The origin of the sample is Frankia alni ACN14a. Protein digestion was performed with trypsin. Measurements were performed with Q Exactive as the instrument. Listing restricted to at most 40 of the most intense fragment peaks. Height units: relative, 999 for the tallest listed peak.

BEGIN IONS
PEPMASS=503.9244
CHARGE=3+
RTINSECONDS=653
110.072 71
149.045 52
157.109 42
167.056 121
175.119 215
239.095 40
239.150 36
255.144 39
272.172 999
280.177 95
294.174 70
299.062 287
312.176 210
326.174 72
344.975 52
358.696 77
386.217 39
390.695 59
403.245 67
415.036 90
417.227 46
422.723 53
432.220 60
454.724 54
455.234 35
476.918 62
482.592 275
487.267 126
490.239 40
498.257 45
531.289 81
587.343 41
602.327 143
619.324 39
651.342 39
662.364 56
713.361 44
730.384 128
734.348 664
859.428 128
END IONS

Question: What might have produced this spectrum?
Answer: RLM[Oxidation]PHEQAVQER
Probability: 0.99

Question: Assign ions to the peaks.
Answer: 175.119: y1, 432.220: y3, 531.289: y4, 602.327: y5, 730.384: y6, 859.428: y7, 417.227: b3, 651.342: b5, 326.174: b5++, 390.695: b6++, 454.724: b7++, 490.239: b8++, 157.109: y1-H2O, 713.361: y6-NH3, 587.343: b5-CH4SO, 482.592: prec-CH4SO+++, 110.072: immonium H